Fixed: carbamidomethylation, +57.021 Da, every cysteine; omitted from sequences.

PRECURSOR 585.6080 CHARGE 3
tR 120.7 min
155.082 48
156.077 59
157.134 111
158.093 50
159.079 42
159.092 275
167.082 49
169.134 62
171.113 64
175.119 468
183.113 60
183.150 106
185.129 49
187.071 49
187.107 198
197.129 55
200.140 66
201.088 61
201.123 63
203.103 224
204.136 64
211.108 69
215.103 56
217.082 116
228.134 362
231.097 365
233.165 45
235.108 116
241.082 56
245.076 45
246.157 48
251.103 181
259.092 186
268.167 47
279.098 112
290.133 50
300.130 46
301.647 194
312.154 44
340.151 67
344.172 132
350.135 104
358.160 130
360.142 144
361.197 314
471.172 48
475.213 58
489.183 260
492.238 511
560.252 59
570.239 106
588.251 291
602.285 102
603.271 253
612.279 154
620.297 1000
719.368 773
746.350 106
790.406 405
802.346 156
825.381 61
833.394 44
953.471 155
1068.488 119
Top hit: TEEEVVDYAVQMWR (confidence 99%)
Modified residues: none
Molecular formula: C77H115N19O26S
Calculated monoisotopic mass: 1753.7981 Da
Precursor error: +2.3 ppm
Explained intensity: 80%
Bond coverage: 12 of 13
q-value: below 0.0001
Protein: Vitamin B12-dependent ribonucleotide reductase (SPO3194, Q5LNK9)
Protein's organism: Ruegeria pomeroyi
Order not shown by the fragments: T1-E2
Peak annotations:
y1 175.119
y2 361.197
y3 492.238
y4 620.297
y5 719.368
y6 790.406
y7 953.471
y8 1068.488
b2 231.097
b3 360.142
b4 489.183
b5 588.251
b7 802.346
y1-NH3 158.093
y2-NH3 344.172
y3-NH3 475.213
y4-H2O 602.285
y4-NH3 603.271
b4-H2O 471.172
b5-H2O 570.239
a2 203.103
a5 560.252
internal AV 171.113
internal VD-CO 187.107
internal VQ-CO 200.140
internal VD 215.103
internal VQ 228.134
internal YA 235.108
internal EE-H2O 241.082
internal DY-CO 251.103
internal EE 259.092
internal DY 279.098
internal EEV-H2O 340.151
internal DYA 350.135
internal EEV 358.160
W immonium 159.092

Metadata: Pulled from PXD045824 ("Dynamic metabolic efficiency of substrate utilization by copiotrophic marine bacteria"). The study covers Alteromonas macleodii and Ruegeria pomeroyi DSS-3. Proteolysis: trypsin. The instrument used was Orbitrap Fusion.